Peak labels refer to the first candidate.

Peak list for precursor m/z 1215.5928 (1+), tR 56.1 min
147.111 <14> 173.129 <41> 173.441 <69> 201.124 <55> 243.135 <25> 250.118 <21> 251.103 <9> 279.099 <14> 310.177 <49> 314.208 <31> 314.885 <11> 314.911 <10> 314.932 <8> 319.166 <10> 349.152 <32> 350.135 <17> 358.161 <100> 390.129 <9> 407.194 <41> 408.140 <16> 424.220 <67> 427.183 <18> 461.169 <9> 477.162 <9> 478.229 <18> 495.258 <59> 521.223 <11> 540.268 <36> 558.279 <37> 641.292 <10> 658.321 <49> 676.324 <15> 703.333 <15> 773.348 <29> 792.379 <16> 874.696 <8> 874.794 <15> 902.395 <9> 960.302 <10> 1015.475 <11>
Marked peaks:
int LED: 358.161
y3: 424.220
y4: 495.258
b2: 201.124
y2: 310.177
y5: 658.321
a2: 173.129
b5: 558.279
b5-H2O: 540.268
int YAN: 349.152
b3: 314.208
y6: 773.348
int LE: 243.135
int DYA: 350.135
b7: 792.379
int EDY: 408.140
b6-H2O: 703.333
int DY: 279.099
y1: 147.111
y8: 1015.475
int LEDY: 521.223
y5-NH3: 641.292
int EDY-H2O: 390.129
y7: 902.395
int DY-CO: 251.103
Sequences that fit:
* SILEDYANYK, probability 0.99
Chemical formula: C55H82N12O19; Explained intensity: 74%; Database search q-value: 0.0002; Taxon: Homo sapiens; Stretches of unproven order: S1-I2

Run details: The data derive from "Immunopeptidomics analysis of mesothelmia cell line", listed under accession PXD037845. Species of origin: Homo sapiens. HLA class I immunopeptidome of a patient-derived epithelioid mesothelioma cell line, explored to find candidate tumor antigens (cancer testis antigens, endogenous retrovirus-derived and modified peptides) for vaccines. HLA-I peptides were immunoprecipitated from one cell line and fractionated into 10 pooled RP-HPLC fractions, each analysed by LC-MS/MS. No protease digestion was performed before the peptides were measured. Instrument = Orbitrap Fusion.